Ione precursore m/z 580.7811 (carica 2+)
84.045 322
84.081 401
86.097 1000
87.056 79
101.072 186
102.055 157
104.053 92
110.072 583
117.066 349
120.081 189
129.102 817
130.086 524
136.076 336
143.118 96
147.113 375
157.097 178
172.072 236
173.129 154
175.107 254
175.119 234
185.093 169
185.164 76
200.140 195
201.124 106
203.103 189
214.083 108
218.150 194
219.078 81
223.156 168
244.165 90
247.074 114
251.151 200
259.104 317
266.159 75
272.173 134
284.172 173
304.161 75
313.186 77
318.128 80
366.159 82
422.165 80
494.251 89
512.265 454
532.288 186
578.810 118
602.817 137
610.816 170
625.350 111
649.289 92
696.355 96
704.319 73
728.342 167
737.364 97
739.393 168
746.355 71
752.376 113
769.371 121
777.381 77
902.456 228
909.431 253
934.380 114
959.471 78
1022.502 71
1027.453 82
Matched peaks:
mz,ion
147.113,y1
284.172,y2
512.265,y4
625.350,y5
739.393,y6
902.456,y7
259.104,b2
422.165,b3
649.289,b5
746.355,b6
129.102,y1-H2O
130.086,y1-NH3
266.159,y2-H2O
494.251,y4-H2O
728.342,b6-H2O
117.066,a1
366.159,internal PMH
84.081,immonium K-NH3
86.097,immonium L/I
87.056,immonium N
104.053,immonium M
110.072,immonium H
136.076,immonium Y
Match: [Carbamidomethyl]-SNYNLPMHK (leaning, 70%); else none of these (doubtful, 30%)

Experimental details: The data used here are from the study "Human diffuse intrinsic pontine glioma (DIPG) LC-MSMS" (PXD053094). The sample was prepared from Homo sapiens. Recorded for this sample: material: anti-Flag immunoprecipitate from whole-cell lysate; extract: Flag affinity pull-down, SDS-PAGE gel bands. The proteins underwent trypsin digestion. How were the spectra acquired? On Q Exactive HF, using HCD.